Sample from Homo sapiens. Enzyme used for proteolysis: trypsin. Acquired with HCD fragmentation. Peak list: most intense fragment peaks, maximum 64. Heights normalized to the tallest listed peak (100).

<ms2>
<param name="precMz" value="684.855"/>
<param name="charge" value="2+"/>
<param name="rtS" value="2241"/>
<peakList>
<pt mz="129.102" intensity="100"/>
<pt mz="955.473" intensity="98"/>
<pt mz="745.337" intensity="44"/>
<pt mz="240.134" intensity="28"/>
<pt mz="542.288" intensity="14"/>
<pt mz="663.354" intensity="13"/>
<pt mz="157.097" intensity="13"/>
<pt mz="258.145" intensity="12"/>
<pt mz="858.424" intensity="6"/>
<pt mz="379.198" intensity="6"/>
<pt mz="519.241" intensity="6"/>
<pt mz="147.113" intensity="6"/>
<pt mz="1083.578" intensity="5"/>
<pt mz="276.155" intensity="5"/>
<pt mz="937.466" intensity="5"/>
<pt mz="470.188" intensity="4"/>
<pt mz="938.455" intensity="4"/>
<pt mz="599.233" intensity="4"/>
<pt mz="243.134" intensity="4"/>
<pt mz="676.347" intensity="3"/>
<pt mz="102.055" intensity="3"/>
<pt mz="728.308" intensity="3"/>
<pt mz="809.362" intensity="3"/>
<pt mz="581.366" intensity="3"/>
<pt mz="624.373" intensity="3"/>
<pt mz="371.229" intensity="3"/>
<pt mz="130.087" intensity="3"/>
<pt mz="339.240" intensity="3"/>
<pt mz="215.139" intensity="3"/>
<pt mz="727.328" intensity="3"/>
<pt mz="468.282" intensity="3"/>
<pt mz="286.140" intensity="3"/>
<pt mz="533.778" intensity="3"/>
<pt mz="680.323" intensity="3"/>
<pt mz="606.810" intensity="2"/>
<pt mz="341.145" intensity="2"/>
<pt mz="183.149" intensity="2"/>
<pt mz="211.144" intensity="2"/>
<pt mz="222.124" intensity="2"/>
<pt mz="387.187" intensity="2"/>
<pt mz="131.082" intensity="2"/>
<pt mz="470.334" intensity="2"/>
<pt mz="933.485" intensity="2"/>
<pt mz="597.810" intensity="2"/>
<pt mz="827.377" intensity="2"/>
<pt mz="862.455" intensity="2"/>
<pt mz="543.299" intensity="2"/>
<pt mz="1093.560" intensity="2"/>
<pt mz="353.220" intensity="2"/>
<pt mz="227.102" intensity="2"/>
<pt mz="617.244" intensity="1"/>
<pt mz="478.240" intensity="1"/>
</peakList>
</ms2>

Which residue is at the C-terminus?
That is lysine (K).

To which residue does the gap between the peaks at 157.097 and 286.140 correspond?
The difference is 129.043, which corresponds to glutamate (E), residue mass 129.043.

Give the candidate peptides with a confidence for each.
[Carbamyl]-LEKPLPENEEK
Estimated probability: 0.99
Alternatives: nothing close

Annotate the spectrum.
147.113,y_1 +K
276.155,y_2 +E
519.241,y_4 +NE
745.337,y_6 +PE
858.424,y_7 +L
955.473,y_8 +P
478.240,y_8 2+
1083.578,y_9 +K
542.288,y_9 2+
606.810,y_10 2+ +E
157.097,b_1 +[Carbamyl]-L
286.140,b_2 +E
624.373,b_5 +KPL
1093.560,b_9
130.087,y_1-NH3
387.187,y_3-H2O
727.328,y_6-H2O
728.308,y_6-NH3
937.466,y_8-H2O
938.455,y_8-NH3
533.778,y_9-NH3 2+
597.810,y_10-H2O 2+
129.102,a_1
258.145,a_2
676.347,prec-NH3 2+
183.149,int. PL-CO
211.144,int. PL
227.102,int. PE
339.240,int. KPL
341.145,int. PEN
468.282,int. EKPL
470.188,int. PENE
599.233,int. PENEE
680.323,int. PLPENE
102.055,immonium E

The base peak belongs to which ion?
m/z 129.102: a_1, the first residue (L), charge 1+, minus CO.

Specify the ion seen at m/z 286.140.
The peak at m/z 286.140 is assigned to b_2, which represents the first 2 residues (LE), charge 1+.